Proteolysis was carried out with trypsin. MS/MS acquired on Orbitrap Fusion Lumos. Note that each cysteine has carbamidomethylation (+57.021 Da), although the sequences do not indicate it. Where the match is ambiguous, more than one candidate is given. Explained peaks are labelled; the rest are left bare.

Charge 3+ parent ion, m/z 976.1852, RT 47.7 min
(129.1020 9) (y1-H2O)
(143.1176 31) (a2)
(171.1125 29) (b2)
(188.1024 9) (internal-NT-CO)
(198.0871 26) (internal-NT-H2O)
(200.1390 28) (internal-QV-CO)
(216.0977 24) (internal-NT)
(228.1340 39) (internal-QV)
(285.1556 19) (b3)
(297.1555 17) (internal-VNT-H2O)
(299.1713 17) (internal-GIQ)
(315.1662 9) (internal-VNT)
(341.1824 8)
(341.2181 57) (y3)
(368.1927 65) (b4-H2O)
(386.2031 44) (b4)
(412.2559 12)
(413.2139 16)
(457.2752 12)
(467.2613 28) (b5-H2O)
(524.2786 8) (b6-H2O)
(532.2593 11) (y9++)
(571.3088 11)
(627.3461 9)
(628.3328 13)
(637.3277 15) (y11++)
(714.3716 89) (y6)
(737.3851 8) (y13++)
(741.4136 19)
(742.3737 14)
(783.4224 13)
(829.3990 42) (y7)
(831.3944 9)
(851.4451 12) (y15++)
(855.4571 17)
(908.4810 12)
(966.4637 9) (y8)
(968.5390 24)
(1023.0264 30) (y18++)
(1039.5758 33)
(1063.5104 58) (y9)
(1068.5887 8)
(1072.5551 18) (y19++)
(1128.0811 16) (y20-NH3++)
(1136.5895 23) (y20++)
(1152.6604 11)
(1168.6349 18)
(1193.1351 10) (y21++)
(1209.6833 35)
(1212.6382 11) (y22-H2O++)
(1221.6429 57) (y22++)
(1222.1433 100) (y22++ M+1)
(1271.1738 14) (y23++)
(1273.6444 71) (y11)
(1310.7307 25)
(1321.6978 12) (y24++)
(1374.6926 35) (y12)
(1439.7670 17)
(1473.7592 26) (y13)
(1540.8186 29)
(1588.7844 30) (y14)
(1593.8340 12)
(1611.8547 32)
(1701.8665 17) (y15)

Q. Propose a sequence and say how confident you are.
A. AVNTVGIQVTEIIDVTPLPHN(deam)GCRPPK - 99%

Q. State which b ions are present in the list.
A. b2, b3 and b4.

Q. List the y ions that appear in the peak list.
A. y3, y6, y7, y8, y9, y11, y12, y13, y14, y15, y18, y19, y20, y21, y22, y23 and y24.

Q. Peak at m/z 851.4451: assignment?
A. The ion at m/z 851.4451 is y15++, corresponding to the last 15 residues (IDVTPLPHNGCRPPK), charge 2+.

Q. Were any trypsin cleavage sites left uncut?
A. None were missed.